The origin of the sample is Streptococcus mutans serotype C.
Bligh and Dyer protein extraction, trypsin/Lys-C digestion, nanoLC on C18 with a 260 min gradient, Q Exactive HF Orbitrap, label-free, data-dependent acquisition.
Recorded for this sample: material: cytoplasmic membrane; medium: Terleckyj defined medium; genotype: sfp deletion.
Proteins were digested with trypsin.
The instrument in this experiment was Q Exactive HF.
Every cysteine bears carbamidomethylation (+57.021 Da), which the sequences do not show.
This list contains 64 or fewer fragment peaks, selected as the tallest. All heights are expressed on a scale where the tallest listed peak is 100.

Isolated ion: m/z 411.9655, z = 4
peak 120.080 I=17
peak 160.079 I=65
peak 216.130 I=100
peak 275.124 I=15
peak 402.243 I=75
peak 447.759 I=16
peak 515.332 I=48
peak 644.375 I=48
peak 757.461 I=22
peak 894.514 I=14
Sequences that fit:
* MTPFHHHLELGGLR, 0.90
Mods: none
Formula: C74H113N23O18S
Monoisotopic mass: 1643.8355 Da
Precursor mass error: -1.6 ppm
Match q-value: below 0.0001
Protein match: Phospho-N-acetylmuramoyl-pentapeptide-transferase (mraY, Q8DVM4)
Protein positions: 292-305
Measured neutral mass: 1643.833 Da
Fragment matches:
- y4, 402.243
- y5, 515.332
- y6, 644.375
- y7, 757.461
- imm(F), 120.080
- y8 2+, 447.759
- int. HH, 275.124
- y8, 894.514